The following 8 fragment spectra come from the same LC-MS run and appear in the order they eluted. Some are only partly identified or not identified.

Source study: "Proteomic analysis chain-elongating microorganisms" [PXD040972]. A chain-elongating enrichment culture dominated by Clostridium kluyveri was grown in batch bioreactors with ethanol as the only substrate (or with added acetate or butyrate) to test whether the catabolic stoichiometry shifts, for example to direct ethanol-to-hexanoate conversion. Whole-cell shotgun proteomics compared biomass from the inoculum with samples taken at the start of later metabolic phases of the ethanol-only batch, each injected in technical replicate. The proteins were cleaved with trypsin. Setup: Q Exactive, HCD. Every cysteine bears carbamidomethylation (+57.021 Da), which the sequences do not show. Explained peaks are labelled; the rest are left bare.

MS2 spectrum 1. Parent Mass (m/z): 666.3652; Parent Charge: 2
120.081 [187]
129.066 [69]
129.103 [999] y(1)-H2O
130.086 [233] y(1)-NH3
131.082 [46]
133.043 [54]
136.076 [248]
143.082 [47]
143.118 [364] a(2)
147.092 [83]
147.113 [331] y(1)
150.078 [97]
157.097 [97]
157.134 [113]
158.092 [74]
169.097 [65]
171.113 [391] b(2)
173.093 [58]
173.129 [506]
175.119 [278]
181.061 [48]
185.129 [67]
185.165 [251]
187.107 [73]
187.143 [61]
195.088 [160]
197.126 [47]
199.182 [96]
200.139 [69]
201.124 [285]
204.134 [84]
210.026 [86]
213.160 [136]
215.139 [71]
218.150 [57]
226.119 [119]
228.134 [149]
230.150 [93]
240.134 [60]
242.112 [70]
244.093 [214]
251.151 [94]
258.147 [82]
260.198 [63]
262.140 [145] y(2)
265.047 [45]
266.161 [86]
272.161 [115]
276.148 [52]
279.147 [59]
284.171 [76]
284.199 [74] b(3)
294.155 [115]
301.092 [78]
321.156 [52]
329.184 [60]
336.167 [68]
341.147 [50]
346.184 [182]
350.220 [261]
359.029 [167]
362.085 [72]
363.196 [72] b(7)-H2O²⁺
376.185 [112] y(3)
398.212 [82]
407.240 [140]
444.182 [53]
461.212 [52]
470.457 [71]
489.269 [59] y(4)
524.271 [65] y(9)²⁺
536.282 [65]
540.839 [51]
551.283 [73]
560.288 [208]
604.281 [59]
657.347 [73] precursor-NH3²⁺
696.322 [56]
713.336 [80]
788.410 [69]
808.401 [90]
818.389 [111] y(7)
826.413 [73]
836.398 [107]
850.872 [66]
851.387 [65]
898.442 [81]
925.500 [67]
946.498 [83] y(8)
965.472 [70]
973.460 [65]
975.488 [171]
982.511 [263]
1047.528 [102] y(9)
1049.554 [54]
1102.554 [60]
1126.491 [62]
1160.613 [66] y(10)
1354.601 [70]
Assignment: AVLTKDDVLNDK via the M+1 peak
Posterior probability: 0.99

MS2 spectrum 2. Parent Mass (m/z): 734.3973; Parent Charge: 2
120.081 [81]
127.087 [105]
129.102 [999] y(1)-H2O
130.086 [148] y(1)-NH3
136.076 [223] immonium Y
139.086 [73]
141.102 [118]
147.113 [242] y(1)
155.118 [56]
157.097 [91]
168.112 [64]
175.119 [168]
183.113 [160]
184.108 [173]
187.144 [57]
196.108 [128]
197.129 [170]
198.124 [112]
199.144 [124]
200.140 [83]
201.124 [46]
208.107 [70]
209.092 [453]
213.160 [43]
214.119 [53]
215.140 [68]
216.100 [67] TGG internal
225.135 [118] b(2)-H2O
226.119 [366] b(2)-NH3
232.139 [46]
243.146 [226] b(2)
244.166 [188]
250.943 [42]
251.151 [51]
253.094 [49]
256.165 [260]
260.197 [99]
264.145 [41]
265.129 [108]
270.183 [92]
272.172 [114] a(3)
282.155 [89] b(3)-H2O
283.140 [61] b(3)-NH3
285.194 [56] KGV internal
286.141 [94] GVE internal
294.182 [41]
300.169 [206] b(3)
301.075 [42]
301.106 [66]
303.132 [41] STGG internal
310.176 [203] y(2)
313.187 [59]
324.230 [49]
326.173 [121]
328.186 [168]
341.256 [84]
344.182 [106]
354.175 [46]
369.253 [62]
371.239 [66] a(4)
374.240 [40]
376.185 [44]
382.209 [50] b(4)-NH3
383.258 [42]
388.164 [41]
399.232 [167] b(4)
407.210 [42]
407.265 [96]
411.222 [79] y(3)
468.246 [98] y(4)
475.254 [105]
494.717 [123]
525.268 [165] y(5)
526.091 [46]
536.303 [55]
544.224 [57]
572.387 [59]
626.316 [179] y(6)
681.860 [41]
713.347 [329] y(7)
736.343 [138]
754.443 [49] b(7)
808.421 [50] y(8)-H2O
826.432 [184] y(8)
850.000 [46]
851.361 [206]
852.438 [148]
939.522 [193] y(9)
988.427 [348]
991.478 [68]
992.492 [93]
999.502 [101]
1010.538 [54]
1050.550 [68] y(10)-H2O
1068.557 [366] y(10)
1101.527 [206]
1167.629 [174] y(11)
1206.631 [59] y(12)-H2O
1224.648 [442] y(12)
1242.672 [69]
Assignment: NKGVELISTGGTYK via the M+1 peak
Posterior probability: 0.99

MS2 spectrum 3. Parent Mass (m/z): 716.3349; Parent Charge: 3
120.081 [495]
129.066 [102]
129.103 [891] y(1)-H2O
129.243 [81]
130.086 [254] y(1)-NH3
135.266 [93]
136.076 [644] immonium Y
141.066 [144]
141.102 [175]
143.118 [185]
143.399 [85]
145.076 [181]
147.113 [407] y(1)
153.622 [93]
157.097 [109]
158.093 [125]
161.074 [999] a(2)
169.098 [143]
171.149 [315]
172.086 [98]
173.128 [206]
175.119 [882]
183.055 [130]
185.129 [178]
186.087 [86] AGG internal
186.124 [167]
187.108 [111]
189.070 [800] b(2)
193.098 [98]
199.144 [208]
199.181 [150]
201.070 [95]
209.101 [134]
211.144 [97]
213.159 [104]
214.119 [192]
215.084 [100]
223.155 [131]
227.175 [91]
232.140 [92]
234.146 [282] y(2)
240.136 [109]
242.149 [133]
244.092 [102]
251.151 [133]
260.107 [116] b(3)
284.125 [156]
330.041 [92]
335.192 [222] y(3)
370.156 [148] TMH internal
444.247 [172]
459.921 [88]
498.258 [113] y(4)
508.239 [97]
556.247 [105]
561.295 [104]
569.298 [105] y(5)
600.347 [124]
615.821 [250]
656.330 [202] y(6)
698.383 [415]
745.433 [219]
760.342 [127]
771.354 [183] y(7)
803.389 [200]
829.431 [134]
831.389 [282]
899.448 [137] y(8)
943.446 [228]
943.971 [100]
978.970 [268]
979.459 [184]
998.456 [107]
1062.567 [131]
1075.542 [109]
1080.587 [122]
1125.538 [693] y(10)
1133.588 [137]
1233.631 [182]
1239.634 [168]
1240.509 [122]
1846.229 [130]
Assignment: GMAGGYTMHLPEKDSAYTSK via the M+3 peak
Posterior probability: 0.99

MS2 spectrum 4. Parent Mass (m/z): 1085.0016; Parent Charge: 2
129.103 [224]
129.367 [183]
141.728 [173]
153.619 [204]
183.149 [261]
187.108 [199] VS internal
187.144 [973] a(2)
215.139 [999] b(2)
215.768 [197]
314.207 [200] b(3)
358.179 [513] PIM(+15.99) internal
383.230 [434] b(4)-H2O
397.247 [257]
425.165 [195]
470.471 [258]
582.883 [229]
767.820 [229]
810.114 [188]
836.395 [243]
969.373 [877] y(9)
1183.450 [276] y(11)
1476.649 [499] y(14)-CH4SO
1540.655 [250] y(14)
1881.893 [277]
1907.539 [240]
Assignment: TIVSLNPIM(+15.99)VDGTGMCGACR via the M+1 peak
Posterior probability: 0.90

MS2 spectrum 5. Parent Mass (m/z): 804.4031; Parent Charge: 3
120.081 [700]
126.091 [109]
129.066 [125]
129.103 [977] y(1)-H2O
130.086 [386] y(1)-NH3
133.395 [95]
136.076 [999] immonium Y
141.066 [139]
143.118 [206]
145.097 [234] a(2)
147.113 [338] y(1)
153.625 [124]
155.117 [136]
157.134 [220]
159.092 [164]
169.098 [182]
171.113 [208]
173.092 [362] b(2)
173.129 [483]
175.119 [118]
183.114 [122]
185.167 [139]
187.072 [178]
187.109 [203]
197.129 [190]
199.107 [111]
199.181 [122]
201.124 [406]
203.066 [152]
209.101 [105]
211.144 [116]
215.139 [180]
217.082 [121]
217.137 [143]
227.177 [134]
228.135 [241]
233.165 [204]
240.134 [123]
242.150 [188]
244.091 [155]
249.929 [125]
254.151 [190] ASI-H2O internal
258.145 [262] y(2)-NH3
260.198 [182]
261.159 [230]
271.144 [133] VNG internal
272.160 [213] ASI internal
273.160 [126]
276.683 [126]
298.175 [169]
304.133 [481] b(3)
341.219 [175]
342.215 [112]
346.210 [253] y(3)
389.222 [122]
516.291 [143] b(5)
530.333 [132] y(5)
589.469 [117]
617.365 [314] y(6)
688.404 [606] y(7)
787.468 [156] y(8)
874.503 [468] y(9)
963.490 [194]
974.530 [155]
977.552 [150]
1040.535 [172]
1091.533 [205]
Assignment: TAMLVNGQDGYADSLSVASIAAQK via the M+1 peak
Posterior probability: 0.85

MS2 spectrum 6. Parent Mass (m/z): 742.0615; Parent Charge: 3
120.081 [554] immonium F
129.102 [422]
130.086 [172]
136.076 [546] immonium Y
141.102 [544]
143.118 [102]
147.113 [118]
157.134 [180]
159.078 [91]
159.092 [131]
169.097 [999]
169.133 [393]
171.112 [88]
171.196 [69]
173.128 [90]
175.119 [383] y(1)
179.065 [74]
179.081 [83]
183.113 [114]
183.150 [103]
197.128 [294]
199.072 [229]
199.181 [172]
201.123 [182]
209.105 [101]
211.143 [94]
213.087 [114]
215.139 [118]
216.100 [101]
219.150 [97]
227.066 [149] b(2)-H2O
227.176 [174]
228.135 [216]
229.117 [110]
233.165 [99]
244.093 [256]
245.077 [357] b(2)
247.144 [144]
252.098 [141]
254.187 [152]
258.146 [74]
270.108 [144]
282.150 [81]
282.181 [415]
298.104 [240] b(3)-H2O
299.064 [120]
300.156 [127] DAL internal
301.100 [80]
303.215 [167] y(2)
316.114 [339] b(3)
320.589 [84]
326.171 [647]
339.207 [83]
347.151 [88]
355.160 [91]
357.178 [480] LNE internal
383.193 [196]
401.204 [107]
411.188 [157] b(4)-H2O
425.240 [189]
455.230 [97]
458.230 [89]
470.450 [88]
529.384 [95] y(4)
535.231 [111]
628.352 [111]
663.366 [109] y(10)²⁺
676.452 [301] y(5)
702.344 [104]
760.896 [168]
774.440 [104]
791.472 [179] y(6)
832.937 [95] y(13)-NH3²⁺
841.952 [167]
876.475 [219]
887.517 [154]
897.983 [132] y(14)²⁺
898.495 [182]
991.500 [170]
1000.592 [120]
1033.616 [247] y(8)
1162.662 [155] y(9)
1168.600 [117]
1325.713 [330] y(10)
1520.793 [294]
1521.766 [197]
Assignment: EDALLNEIYENKDFLIKR via the M+1 peak
Posterior probability: 0.90
Other candidates: EDALLN(+0.98)EIYENKDFLIKR - 0.10
A deamidated peptide is hard to tell from a heavier isotope of the unmodified one.

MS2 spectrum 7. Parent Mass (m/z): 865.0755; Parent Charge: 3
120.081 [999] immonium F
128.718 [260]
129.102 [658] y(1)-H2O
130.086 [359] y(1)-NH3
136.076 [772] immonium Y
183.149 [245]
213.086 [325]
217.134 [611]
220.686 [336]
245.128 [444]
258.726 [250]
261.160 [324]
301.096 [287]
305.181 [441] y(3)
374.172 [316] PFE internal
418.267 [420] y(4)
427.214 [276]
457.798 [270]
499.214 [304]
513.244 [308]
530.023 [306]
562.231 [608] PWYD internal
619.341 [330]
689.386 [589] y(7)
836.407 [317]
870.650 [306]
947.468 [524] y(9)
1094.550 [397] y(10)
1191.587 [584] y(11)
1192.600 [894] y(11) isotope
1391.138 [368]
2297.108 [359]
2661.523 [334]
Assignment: MVTTPWYDYEIPFEEAAEIGTK via the M+3 peak
Posterior probability: 0.90

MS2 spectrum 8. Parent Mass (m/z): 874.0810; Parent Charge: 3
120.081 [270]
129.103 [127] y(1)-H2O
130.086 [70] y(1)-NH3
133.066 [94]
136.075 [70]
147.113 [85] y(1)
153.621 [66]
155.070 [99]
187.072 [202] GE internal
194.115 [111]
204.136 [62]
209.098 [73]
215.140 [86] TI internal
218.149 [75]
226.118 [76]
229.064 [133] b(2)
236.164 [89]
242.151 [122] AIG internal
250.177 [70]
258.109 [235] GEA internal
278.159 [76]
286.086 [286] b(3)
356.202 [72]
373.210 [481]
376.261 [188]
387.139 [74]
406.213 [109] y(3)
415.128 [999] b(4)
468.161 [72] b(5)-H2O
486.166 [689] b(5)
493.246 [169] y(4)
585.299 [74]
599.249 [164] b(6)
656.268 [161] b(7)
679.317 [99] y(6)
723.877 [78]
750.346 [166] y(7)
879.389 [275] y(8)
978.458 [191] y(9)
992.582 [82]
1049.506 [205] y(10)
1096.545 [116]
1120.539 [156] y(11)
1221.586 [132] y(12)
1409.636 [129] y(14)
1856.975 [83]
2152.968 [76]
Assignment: MN(-17.03)GEAIGVIETIGMTAAVEAADSCVK
Posterior probability: 0.70